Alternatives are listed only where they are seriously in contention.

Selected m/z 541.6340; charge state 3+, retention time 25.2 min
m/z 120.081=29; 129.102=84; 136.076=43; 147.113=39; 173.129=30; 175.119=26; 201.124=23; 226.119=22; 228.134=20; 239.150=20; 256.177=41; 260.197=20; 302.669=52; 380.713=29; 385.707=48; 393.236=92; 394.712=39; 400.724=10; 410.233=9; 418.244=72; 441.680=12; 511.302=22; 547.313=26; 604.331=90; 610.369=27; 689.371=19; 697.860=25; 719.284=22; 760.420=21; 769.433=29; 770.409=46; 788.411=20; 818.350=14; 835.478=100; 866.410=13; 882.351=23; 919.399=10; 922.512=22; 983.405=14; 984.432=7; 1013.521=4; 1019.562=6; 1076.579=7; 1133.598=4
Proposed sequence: VRHPGGPSPQVNHLK 99%
Modified residues: none | Elemental formula: C71H115N25O19 | Monoisotopic mass: 1621.8801 Da | Share of listed intensity explained: 74% | Order not fixed by the main ion series: V1-R2, P9-Q10, N12-H13
Assignments: 120.08 [b2-NH3^2]; 129.10 [y1-H2O]; 147.11 [y1]; 226.12 [internal PQ]; 228.13 [internal QV]; 239.15 [b2-NH3]; 256.18 [b2]; 260.20 [y2]; 302.67 [b6^2]; 385.71 [b8-H2O^2]; 393.24 [b3]; 394.71 [b8^2]; 418.24 [y7^2]; 511.30 [y4]; 547.31 [b5]; 604.33 [b6]; 610.37 [y5]; 689.37 [internal PQVNHL]; 760.42 [a8]; 770.41 [b8-H2O]; 788.41 [b8]; 835.48 [y7]; 922.51 [y8]; 1013.52 [b10]; 1019.56 [y9]; 1076.58 [y10]; 1133.60 [y11]

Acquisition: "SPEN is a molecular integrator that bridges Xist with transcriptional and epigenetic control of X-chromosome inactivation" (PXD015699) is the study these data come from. Sample organism: Mus musculus. Protease for the digest: trypsin. Spectra were recorded on Q Exactive HF-X using HCD fragmentation.